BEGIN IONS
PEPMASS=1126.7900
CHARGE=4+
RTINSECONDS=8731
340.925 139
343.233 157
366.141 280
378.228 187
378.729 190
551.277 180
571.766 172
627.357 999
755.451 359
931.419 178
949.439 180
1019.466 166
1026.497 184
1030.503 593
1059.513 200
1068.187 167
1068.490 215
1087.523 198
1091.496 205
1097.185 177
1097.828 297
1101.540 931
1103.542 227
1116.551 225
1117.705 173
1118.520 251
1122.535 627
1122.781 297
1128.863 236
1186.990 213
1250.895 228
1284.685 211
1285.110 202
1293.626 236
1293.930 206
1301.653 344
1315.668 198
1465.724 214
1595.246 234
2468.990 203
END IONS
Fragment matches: 627.357 = y5, 755.451 = y6 +K, 378.228 = y6++, 1101.540 = y9 +AC(cam)D, 551.277 = y9++, 1301.653 = y11 +SI, 1019.466 = y17++, 1285.110 = y21++, 1595.246 = y27++, 931.419 = b8, 1030.503 = b9 +V, 1315.668 = b12 +TAI, 1068.490 = b28+++, 1122.535 = precursor-NH3++++, 1122.781 = precursor-NH3++++ isotope
Call: ALC(cam)DRDVTVTAIGIGDMFHEKHESEN(deam)LYSIAC(cam)DKPQQVR, 55% or ALC(cam)DRDVTVTAIGIGDMFHEKHESENLYSIAC(cam)DKPQQVR at M+1, 5%
The 1 Da shift has two readings: isotope or deamidation.
Precursor neutral mass: 4503.131 Da

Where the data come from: Organism: Homo sapiens. Sequential extraction of vein tissue: 0.5 M NaCl, 0.08% SDS, 4 M guanidine hydrochloride; in-solution tryptic digest; nanoLC-MS/MS on Q Exactive Plus, data-dependent acquisition. Conditions of this sample: material: saphenous vein tissue; clinical group: varicose vein; extract: 4 M guanidine hydrochloride extract. The protease here was trypsin. Spectra were acquired by HCD fragmentation.